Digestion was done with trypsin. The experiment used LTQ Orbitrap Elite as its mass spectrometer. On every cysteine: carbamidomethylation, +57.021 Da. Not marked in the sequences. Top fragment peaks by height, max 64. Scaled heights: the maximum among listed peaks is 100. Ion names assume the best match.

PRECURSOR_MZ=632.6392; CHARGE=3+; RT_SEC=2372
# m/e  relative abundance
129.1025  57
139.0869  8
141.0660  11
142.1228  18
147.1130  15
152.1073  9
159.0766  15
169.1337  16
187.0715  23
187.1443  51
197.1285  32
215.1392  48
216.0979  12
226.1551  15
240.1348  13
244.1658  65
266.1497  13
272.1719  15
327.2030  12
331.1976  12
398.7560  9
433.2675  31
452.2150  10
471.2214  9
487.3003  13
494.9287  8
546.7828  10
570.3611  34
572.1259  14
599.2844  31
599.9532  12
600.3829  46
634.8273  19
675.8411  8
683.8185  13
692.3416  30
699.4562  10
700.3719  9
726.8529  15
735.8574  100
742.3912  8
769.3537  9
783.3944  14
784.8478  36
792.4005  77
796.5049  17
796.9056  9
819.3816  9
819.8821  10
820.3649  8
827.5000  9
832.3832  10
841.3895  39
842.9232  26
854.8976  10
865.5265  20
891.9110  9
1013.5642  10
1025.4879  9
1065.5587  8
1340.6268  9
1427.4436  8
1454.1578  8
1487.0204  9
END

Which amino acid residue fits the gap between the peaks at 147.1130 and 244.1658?
The gap amounts to 97.0528; the matching residue is proline (P) at residue mass 97.0528.

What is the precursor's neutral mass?
1894.896 Da; that is (m/z − 1.00728) times 3.

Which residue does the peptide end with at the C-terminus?
Lysine, K.

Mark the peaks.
{"y1-18": 129.1025, "y1": 147.1130, "internal GE-28": 159.0766, "internal GE": 187.0715, "a2": 187.1443, "b2-18": 197.1285, "b2": 215.1392, "y2-18": 226.1551, "y2": 244.1658, "internal KPT": 327.2030, "y5": 570.3611, "y12-98^2": 634.8273, "y12^2": 683.8185, "y13-98^2": 692.3416, "y14-98^2": 735.8574, "y14^2": 784.8478, "y15-98^2": 792.4005, "y7": 827.5000, "y15-18^2": 832.3832, "y15^2": 841.3895, "y16-98^2": 842.9232, "y16^2": 891.9110, "y9": 1013.5642}

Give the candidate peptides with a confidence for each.
#1 LTLSDGES[Phospho]GEEKPTKPK (almost certain, 99%)

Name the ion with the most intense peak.
The peak at m/z 735.8574 comes from y14-98^2, that is, the last 14 residues (SDGESGEEKPTKPK), charge 2+ after loss of phosphoric acid.